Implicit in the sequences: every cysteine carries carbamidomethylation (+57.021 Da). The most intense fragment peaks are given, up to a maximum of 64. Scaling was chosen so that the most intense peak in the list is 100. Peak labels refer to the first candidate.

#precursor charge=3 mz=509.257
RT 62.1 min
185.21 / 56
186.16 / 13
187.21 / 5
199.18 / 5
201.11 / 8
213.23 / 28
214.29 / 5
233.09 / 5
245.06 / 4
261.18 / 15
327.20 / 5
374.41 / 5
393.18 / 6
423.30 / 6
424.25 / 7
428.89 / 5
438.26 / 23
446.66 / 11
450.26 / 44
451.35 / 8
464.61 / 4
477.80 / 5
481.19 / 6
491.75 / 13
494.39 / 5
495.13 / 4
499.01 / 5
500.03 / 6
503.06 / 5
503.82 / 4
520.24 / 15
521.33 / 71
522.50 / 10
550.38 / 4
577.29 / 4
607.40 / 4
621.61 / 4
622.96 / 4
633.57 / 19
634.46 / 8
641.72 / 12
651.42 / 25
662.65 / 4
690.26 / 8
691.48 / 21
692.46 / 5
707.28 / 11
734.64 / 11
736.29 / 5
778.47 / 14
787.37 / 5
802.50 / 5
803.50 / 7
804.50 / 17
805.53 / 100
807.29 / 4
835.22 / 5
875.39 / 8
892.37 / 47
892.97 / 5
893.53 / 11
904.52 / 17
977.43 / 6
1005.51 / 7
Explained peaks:
393.18  y(3) +AFR
450.26  y(4) +G
521.33  y(5) +A
261.18  y(5)^2
691.48  y(7) +GI
778.47  y(8) +S
550.38  b(4)
651.42  b(5) +T
892.37  b(8) +PSG
446.66  b(8)^2
1005.51  b(9) +I
875.39  y(9) or b(8)-NH3
451.35  y(4) M+1
522.50  y(5) M+1
692.46  y(7) M+1
Candidate: MRDFTPSGIAGAFR - 0.99
Elemental formula: C67H104N20O19S
Monoisotopic mass: 1524.7507 Da
Matched intensity: 36%
Backbone bonds with an ion: 8 of 13
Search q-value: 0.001
Taxon: Mus musculus
Cleavage: one end was not made by the enzyme
Order taken from the database: M1-F4, A12-R14

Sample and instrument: Sample source (organism): Mus musculus. Experimental condition: material: oncogene-expressing (E1A, HRas G12V) mouse embryonic fibroblasts; genotype: Rnf144b knockdown (shRNA); medium: DMEM with 10% FBS. Proteolysis: trypsin. Which instrument and fragmentation? Orbitrap Eclipse and HCD. Fragment masses are of low resolution, good to about 0.5 m/z.